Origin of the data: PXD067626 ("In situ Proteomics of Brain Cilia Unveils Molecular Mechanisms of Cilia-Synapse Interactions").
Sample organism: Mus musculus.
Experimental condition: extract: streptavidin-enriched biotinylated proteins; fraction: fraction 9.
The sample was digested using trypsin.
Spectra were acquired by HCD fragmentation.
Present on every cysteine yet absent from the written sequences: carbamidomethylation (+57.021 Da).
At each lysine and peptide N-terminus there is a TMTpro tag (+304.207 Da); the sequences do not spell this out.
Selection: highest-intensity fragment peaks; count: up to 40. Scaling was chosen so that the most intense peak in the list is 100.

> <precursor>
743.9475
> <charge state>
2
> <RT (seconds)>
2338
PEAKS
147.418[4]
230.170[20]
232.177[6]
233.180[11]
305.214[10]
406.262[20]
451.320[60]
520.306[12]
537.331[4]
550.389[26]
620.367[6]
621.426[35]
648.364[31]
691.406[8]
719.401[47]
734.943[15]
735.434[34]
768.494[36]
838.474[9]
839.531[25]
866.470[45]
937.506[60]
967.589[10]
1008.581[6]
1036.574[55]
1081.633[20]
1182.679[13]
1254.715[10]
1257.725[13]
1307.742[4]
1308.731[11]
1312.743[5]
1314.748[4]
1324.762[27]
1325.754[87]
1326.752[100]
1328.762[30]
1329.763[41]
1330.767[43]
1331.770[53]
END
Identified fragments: 451.32: y1; 550.39: y2; 621.43: y3; 768.49: y4; 839.53: y5; 967.59: y6; 1081.63: y7; 406.26: b1; 520.31: b2; 648.36: b3; 719.40: b4; 866.47: b5; 937.51: b6; 1036.57: b7; 620.37: a3; 691.41: a4; 838.47: a5; 1008.58: a7; 734.94: parent-18(2+); 735.43: parent-17(2+); 305.21: intact tag
Rank 1: TNQAFAVK
Reliability: 0.99
Chemical formula: C55[13C]14H113N13[15N]4O18
Calculated monoisotopic mass: 1485.8801 Da
Backbone bonds with an ion: 7 of 7
Organism: Mus musculus
Neutral mass: 1485.880 Da
Residues whose order the peaks leave open: none